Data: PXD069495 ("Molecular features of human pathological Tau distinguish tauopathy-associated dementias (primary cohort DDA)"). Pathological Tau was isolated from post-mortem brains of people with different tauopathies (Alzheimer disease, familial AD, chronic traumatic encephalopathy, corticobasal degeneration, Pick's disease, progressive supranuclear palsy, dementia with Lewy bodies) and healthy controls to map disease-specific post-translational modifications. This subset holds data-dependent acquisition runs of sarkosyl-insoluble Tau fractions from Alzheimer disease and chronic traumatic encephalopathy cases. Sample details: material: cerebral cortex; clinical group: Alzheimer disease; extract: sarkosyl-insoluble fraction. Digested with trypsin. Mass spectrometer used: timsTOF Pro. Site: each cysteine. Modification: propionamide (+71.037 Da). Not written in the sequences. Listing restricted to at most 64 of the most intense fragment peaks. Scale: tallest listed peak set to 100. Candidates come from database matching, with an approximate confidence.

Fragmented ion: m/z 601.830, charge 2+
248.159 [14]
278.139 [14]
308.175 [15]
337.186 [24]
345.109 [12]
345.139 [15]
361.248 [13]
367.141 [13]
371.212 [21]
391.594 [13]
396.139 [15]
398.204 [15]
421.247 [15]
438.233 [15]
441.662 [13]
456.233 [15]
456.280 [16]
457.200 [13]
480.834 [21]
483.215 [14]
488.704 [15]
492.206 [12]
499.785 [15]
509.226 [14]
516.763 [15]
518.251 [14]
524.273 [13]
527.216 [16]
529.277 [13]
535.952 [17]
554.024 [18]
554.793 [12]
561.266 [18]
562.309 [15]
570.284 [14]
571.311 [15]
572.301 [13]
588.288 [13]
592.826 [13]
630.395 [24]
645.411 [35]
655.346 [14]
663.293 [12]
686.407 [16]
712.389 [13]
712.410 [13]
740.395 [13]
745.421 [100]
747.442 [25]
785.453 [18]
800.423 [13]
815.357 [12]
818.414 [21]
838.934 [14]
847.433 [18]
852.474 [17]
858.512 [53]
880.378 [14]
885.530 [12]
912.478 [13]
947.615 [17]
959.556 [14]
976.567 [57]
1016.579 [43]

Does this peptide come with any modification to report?
The answer is no.

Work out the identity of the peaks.
y5 630.395
y6 745.421
y7 858.512
y8 959.556
y9 1016.579
b4 345.139
y7-NH3++ 421.247
y9-H2O++ 499.785
prec-H2O++ 592.826

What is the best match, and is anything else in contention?
GEGTLDLAWLK
Probability: 99%
Other candidates: none close

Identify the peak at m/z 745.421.
The annotation at m/z 745.421 is y6, which stands for the last 6 residues (DLAWLK), charge 1+.

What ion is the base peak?
The signal at m/z 745.421 corresponds to y6, namely the last 6 residues (DLAWLK), charge 1+.

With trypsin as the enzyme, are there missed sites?
No.

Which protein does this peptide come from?
Plexin-A4 (PLXNA4, Q9HCM2), residues 377 to 387.